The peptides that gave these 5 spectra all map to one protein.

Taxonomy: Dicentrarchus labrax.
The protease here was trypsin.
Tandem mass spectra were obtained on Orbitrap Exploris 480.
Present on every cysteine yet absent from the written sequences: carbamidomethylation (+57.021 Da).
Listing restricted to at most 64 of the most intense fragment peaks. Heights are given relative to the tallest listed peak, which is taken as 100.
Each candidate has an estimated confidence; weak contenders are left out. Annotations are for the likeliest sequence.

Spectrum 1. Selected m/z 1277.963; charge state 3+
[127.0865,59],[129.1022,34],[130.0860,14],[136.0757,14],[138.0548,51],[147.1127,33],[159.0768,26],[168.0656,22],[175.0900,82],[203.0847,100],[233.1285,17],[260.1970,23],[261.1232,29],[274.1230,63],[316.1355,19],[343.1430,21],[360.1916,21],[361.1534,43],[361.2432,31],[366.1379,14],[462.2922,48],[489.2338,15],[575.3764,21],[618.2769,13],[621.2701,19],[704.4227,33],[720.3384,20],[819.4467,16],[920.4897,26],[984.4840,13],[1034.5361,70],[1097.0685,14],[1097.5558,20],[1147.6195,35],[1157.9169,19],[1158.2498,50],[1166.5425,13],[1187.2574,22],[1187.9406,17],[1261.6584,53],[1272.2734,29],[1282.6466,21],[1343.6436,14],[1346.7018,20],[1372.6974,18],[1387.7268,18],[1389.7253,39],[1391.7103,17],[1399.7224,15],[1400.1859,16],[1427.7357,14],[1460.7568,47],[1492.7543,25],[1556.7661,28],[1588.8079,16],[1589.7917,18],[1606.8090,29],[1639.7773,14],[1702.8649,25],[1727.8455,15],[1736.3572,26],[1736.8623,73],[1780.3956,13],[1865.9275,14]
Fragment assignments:
* 147.1127 = y1
* 260.1970 = y2
* 361.2432 = y3
* 462.2922 = y4
* 575.3764 = y5
* 704.4227 = y6
* 819.4467 = y7
* 920.4897 = y8
* 1034.5361 = y9
* 1147.6195 = y10
* 1261.6584 = y11
* 1389.7253 = y12
* 1460.7568 = y13
* 1588.8079 = y14
* 1702.8649 = y15
* 1865.9275 = y16
* 1097.0685 = y19++
* 1427.7357 = y24++
* 1556.7661 = y26++
* 1736.3572 = y29++
* 203.0847 = b2
* 274.1230 = b3
* 361.1534 = b4
* 621.2701 = b6
* 720.3384 = b7
* 1639.7773 = b14
* 129.1022 = y1-H2O
* 130.0860 = y1-NH3
* 1372.6974 = y12-NH3
* 1727.8455 = y29-NH3++
* 343.1430 = b4-H2O
* 175.0900 = a2
* 1272.2734 = parent-NH3+++
* 159.0768 = int AS
* 233.1285 = int PY-CO
* 261.1232 = int PY
* 360.1916 = int PYV
* 489.2338 = int PYVE
* 618.2769 = int PYVEE
* 136.0757 = imm Y
* 1736.8623 = y29++ M+1
Hits:
* AMASPYVEEYKEQLKQAYNQAQNINTDEITTLK: 0.99

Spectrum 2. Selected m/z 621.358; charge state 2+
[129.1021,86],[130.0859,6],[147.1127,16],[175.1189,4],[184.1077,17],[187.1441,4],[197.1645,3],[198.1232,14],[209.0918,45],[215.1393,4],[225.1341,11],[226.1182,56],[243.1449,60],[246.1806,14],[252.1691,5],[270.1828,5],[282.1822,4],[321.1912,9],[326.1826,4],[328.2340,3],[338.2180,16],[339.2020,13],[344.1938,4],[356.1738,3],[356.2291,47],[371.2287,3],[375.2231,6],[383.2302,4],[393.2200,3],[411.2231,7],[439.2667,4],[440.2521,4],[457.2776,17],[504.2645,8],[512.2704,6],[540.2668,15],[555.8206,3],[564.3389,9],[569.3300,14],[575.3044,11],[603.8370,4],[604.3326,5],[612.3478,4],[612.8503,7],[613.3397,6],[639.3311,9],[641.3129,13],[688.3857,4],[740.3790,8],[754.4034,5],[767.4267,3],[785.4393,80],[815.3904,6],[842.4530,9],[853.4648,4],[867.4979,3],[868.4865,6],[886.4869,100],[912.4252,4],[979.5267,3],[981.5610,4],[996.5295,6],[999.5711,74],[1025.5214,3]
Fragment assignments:
* 147.1127 = y1
* 246.1806 = y2
* 375.2231 = y3
* 504.2645 = y4
* 575.3044 = y5
* 688.3857 = y6
* 785.4393 = y7
* 393.2200 = y7++
* 886.4869 = y8
* 999.5711 = y9
* 564.3389 = y10++
* 243.1449 = b2
* 356.2291 = b3
* 457.2776 = b4
* 867.4979 = b8
* 996.5295 = b9
* 129.1021 = y1-H2O
* 130.0859 = y1-NH3
* 767.4267 = y7-H2O
* 981.5610 = y9-H2O
* 555.8206 = y10-NH3++
* 225.1341 = b2-H2O
* 226.1182 = b2-NH3
* 338.2180 = b3-H2O
* 339.2020 = b3-NH3
* 439.2667 = b4-H2O
* 440.2521 = b4-NH3
* 328.2340 = a3
* 612.3478 = parent-H2O++
* 612.8503 = parent-NH3++
* 187.1441 = int IT-CO
* 215.1393 = int IT
* 282.1822 = int PLA
* 383.2302 = int TPLA
* 411.2231 = int PLAE
* 540.2668 = int PLAEE
* 639.3311 = int PLAEEV
Hits:
* NKITPLAEEVK: 0.99

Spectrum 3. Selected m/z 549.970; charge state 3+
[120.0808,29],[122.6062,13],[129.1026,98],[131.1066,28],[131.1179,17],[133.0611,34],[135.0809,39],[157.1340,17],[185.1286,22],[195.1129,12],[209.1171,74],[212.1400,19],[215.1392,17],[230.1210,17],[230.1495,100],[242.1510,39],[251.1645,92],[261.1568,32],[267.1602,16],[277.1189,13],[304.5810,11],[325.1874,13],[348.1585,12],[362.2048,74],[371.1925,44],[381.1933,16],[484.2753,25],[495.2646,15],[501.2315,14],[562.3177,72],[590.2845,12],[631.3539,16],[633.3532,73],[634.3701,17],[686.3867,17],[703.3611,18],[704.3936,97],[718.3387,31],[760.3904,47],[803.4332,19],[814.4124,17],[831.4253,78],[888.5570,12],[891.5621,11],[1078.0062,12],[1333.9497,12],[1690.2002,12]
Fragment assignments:
* 133.0611 = y1
* 261.1568 = y2
* 362.2048 = y3
* 562.3177 = y5
* 633.3532 = y6
* 704.3936 = y7
* 242.1510 = b2
* 371.1925 = b3
* 484.2753 = b4
* 631.3539 = b5
* 760.3904 = b6
* 831.4253 = b7
* 686.3867 = y7-H2O
* 814.4124 = b7-NH3
* 803.4332 = a7
* 157.1340 = int AI-CO
* 185.1286 = int AI
* 212.1400 = int TK-H2O
* 215.1392 = int IT
* 230.1495 = int TK
* 277.1189 = int FE
* 348.1585 = int FEA
* 120.0808 = imm F
Hits:
* LQEIFEAIAASITKN: 0.99

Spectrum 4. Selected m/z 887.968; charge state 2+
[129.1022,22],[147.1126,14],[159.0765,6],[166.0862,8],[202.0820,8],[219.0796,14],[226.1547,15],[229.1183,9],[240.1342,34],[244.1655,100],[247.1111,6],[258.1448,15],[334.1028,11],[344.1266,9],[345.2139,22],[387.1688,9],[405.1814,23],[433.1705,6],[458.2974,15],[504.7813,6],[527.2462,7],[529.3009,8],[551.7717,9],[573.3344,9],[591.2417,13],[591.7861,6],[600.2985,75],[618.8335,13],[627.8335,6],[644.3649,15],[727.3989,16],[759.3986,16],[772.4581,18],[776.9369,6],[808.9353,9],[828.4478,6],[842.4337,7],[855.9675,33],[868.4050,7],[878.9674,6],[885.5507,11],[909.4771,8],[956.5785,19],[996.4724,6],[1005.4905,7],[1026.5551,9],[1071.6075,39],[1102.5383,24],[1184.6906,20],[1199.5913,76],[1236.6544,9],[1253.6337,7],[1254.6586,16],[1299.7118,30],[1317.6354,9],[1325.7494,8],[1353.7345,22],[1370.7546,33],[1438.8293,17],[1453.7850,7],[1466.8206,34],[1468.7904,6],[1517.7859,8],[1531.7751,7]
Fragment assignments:
* 147.1126 = y1
* 244.1655 = y2
* 345.2139 = y3
* 458.2974 = y4
* 644.3649 = y6
* 772.4581 = y7
* 885.5507 = y8
* 956.5785 = y9
* 1071.6075 = y10
* 1184.6906 = y11
* 1299.7118 = y12
* 1370.7546 = y13
* 1517.7859 = y14
* 759.3986 = y14++
* 808.9353 = y15++
* 159.0765 = b2
* 258.1448 = b3
* 405.1814 = b4
* 591.2417 = b6
* 1317.6354 = b13
* 1531.7751 = b15
* 129.1022 = y1-H2O
* 226.1547 = y2-H2O
* 1353.7345 = y13-NH3
* 1453.7850 = y14-CH4SO
* 727.3989 = y14-CH4SO++
* 776.9369 = y15-CH4SO++
* 240.1342 = b3-H2O
* 387.1688 = b4-H2O
* 527.2462 = b6-CH4SO
* 1253.6337 = b13-CH4SO
* 855.9675 = parent-CH4SO++
* 878.9674 = parent-H2O++
* 219.0796 = int M(ox)A
* 229.1183 = int DI
* 247.1111 = int VM(ox)
Hits:
* ASVM(ox)ADIDALKADITPK: 0.99

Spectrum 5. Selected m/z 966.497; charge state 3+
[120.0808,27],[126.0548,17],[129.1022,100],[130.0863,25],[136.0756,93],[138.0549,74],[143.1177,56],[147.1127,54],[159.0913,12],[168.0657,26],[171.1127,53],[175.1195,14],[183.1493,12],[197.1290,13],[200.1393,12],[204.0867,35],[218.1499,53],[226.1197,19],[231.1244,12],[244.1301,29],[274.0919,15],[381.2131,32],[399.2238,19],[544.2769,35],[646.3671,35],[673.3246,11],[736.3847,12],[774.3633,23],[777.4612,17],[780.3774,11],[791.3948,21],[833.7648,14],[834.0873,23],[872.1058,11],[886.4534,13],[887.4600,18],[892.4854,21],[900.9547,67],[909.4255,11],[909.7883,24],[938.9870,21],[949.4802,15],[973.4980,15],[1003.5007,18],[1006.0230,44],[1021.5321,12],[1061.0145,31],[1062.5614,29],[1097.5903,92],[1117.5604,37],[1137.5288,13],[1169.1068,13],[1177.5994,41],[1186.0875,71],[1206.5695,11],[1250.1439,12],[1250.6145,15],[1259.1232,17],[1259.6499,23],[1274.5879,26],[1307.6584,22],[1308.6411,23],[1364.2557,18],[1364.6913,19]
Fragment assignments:
* 147.1127 = y1
* 218.1499 = y2
* 381.2131 = y3
* 544.2769 = y4
* 673.3246 = y5
* 774.3633 = y6
* 887.4600 = y7
* 1097.5903 = y9
* 938.9870 = y15++
* 1003.5007 = y16++
* 1061.0145 = y17++
* 1117.5604 = y18++
* 1186.0875 = y19++
* 1250.1439 = y20++
* 1307.6584 = y21++
* 872.1058 = y21+++
* 171.1127 = b2
* 399.2238 = b4
* 777.4612 = b7
* 892.4854 = b8
* 1021.5321 = b9
* 900.9547 = b15++
* 949.4802 = b16++
* 1006.0230 = b17++
* 1062.5614 = b18++
* 1177.5994 = b20++
* 1259.1232 = b21++
* 129.1022 = y1-H2O
* 130.0863 = y1-NH3
* 200.1393 = y2-H2O
* 646.3671 = b6-H2O
* 1169.1068 = b20-NH3++
* 1250.6145 = b21-NH3++
* 143.1177 = a2
* 244.1301 = int DK
* 136.0756 = imm Y
Hits:
* AVIDKHIDEYRTLMDPIITEYYAK: 0.98

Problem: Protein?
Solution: Apolipoprotein A-I (LOC127362115, A0A8P4GDQ8).

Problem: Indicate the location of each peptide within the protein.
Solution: ASVMADIDALKADITPK (104-120), AVIDKHIDEYRTLMDPIITEYYAK (126-149), AMASPYVEEYKEQLKQAYNQAQNINTDEITTLK (203-235), NKITPLAEEVK (236-246), LQEIFEAIAASITKN (249-263).

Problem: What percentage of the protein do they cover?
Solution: Out of 263 residues, 100; that is 38%.